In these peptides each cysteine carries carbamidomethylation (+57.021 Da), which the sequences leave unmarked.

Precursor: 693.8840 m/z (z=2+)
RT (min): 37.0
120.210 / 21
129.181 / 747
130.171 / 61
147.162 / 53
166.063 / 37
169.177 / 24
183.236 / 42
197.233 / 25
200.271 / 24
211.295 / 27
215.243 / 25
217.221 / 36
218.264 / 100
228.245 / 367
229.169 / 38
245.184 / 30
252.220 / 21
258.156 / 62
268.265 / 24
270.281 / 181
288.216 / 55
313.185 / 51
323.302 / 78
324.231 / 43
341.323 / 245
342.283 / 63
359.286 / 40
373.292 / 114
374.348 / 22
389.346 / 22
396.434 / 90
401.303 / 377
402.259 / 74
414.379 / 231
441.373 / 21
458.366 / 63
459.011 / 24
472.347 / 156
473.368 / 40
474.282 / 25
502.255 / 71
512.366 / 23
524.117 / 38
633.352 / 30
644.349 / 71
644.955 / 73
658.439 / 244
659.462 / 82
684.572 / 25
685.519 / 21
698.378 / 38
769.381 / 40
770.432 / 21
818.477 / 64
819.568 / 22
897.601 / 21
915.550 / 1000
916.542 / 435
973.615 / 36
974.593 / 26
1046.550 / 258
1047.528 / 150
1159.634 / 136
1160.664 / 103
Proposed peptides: {"VKIMPCPFPVAK": 0.60}
Fragment matches:
  324.231 b3-NH3
  644.349 y11++

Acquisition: Conditions of this sample: run type: standard. Acquired with HCD fragmentation. The peptides are synthetic standards.